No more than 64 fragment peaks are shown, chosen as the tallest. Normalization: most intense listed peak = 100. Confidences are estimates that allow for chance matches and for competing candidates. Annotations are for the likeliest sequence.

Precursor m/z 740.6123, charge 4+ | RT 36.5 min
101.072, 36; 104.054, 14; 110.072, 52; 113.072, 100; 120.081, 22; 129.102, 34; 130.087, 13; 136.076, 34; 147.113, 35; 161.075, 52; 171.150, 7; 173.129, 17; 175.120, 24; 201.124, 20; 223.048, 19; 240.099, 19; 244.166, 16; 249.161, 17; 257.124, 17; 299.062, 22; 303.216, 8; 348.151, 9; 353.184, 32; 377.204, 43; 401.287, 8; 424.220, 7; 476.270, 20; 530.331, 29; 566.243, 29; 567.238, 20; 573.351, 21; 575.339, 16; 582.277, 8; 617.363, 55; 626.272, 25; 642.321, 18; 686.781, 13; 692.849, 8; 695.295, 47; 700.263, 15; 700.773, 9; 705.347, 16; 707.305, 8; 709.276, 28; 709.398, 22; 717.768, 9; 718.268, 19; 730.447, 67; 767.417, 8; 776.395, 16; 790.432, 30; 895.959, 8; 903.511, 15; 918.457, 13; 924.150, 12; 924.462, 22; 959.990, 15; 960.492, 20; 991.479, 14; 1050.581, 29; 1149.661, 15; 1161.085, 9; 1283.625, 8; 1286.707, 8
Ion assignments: {"147.113": "y1", "377.204": "y3", "476.270": "y4", "575.339": "y5", "790.432": "y7", "903.511": "y8", "1050.581": "y9", "1149.661": "y10", "1286.707": "y11", "1161.085": "y20++", "129.102": "y1-H2O", "130.087": "y1-NH3", "767.417": "y13-H2O++", "895.959": "y15-NH3++", "959.990": "y16-NH3++", "257.124": "QGA internal", "101.072": "imm. Q", "104.054": "imm. M", "110.072": "imm. H", "120.081": "imm. F", "960.492": "y16-NH3++ isotope"}
Candidate: [Acetyl]-M[Oxidation]PSHQGAEQQQQQHHVFISQVVTEK (prob. 0.90)
Chemical formula: C126H195N39O42S
Calculated mass: 2958.4043 Da
Bond coverage: 10 of 24
Protein: Protein transport protein Sec31A (SEC31A, O94979)
Residues: 412-436
Stretches of unproven order: M1-Q5, G6-H14, S19-Q20, T23-E24

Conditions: Sampled organism(s): Homo sapiens. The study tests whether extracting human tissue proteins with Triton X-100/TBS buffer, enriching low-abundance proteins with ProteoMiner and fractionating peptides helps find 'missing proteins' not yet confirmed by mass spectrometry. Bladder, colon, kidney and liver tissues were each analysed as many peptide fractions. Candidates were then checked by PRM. Experimental condition: material: liver tissue; method: LC-MS/MS, Q Exactive HF. Cleaved with trypsin. Note that fragmentation was by HCD.